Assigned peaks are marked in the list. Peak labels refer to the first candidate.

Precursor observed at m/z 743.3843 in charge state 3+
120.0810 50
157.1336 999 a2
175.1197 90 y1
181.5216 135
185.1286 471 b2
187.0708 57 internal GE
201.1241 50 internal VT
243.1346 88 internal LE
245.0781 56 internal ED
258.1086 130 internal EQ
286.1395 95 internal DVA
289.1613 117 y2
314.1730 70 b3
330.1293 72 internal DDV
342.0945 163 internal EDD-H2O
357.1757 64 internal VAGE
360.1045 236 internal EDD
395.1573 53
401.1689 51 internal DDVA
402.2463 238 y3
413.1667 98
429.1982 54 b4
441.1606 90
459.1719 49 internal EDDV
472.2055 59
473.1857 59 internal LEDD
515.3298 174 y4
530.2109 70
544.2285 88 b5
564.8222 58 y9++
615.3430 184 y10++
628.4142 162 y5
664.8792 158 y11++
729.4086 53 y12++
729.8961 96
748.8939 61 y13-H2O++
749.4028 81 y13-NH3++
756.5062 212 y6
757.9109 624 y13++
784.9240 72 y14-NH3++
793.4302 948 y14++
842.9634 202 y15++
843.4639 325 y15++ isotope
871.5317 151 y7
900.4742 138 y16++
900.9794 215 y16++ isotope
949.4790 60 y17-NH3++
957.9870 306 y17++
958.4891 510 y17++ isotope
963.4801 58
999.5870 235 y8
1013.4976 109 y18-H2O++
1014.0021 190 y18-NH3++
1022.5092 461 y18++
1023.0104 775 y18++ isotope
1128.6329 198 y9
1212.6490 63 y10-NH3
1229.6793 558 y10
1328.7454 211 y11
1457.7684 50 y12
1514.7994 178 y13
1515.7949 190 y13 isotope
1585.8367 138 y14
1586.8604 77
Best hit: ALEDDVAGEVTEQDKLILNR, secure, 99%
Mods: none | Formula: C94H158N26O36 | Monoisotopic mass: 2227.1332 Da | Backbone bonds with an ion: 18 of 19 | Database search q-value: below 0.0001 | Taxon: Toxoplasma gondii | Precursor neutral mass: 2227.131 Da

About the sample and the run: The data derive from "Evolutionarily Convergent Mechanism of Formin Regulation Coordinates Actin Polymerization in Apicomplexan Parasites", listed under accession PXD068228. Sampled organism(s): Toxoplasma gondii ME49. Protein digestion was performed with trypsin. The data come from Orbitrap Eclipse.